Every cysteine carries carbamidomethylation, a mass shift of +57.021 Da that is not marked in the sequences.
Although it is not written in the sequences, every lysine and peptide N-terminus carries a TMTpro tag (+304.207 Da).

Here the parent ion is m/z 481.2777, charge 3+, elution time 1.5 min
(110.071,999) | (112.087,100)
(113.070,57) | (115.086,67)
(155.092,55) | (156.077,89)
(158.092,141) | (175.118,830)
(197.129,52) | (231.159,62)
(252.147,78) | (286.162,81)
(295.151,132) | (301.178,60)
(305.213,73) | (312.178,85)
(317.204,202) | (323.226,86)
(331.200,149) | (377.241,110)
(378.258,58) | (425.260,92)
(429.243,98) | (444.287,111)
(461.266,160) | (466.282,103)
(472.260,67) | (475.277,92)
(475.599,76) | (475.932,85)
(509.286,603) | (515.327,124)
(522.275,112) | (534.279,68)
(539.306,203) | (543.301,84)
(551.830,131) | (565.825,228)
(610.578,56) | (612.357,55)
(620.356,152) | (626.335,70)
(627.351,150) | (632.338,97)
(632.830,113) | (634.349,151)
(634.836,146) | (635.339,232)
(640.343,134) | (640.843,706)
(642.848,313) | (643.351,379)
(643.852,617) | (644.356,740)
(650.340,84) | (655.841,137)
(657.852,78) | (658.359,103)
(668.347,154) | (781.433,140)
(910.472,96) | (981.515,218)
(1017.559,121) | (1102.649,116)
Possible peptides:
1) RAEIENLHR [99%]
Chemical formula: C55[13C]7H105N19[15N]2O18
Calculated mass: 1440.8122 Da
Precursor mass error: -0.6 ppm
Matched intensity: 52%
Cleavages seen: 8 of 8
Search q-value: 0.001
Protein: Myelin-oligodendrocyte glycoprotein (MOG, Q16653)
Position in protein: 187-195
Measured neutral mass: 1440.811 Da
Peptide ends: one end was not made by the enzyme
Order not fixed by the main ion series: none
Peaks accounted for: imm. H at 110.07, y1 at 175.12, b3-17 at 644.36, b6^2 at 509.29, b7^2 at 565.83, y8 at 981.52, y4 at 539.31, y5 at 668.35, b8^2 at 634.35, b3^2 at 331.20, y1-17 at 158.09, y6 at 781.43, y2-17 at 295.15, b2-17 at 515.33, b6 at 1017.56, y4-17 at 522.28, imm. R-17 at 112.09, y7 at 910.47, precursor-18^3 at 475.28, y3 at 425.26, precursor-17^3 M+1 at 475.93, y2 at 312.18, y5-18 at 650.34, precursor-17^3 at 475.60, intact tag at 305.21, b1^2 at 231.16

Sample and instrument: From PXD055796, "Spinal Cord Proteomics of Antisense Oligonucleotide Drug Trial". Biological source: Homo sapiens. Digestion protease: trypsin. Acquired on Orbitrap Astral with HCD.